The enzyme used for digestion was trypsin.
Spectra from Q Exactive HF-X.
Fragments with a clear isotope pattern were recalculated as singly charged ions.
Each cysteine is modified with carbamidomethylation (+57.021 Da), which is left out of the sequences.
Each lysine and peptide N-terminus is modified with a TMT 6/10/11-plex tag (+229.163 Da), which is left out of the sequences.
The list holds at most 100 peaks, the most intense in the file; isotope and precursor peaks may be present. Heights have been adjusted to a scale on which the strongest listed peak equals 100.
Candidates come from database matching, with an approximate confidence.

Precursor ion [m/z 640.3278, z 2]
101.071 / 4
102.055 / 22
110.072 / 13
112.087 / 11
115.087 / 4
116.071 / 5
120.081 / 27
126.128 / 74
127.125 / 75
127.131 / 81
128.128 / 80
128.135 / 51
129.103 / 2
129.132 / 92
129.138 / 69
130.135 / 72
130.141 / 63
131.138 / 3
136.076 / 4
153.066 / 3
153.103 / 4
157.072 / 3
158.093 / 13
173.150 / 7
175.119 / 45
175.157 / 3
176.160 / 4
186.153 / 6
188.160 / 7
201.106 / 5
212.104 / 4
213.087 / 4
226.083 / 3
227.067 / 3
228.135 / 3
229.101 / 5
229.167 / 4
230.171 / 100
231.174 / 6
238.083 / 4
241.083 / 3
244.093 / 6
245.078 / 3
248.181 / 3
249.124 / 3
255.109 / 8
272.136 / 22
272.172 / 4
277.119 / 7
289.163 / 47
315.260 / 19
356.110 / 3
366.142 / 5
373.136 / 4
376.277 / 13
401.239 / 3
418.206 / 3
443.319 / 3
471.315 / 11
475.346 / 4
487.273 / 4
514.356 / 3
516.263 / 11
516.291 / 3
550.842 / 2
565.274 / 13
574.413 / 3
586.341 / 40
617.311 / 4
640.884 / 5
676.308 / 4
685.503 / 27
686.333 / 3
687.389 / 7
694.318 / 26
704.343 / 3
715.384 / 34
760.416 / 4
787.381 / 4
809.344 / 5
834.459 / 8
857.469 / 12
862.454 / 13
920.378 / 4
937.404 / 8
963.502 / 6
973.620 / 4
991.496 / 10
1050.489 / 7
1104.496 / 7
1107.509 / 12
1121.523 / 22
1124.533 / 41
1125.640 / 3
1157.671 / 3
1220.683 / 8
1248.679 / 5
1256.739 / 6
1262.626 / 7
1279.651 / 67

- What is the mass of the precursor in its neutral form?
  (m/z − 1.00728) × 2 = 1278.641 Da.

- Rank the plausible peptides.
  1. LQDEFENR, 0.99

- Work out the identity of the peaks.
  101.071 → immonium Q
102.055 → immonium E
112.087 → immonium R-NH3
120.081 → immonium F
126.128 → reporter ion
127.125 → reporter ion
127.131 → reporter ion
128.128 → reporter ion
128.135 → reporter ion
129.132 → reporter ion
129.138 → reporter ion
130.135 → reporter ion
130.141 → reporter ion
131.138 → reporter ion
158.093 → y1-NH3
175.119 → y1
230.171 → cleaved tag
231.174 → cleaved tag 13C
272.136 → y2-NH3
289.163 → y2
315.260 → a1
373.136 → int. QDE
418.206 → y3
443.319 → a2
471.315 → b2
565.274 → y4
586.341 → b3
676.308 → y5-H2O
687.389 → a4
694.318 → y5
715.384 → b4
809.344 → y6
834.459 → a5
862.454 → b5
920.378 → y7-NH3
937.404 → y7
963.502 → a6
991.496 → b6
1279.651 → precursor

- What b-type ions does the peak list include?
  b2, b3, b4, b5 and b6.

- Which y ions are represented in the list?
  y1, y2, y3, y4, y5, y6 and y7.

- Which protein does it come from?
  Eukaryotic translation initiation factor 4 gamma 2 (EIF4G2, P78344), residues 171 to 178.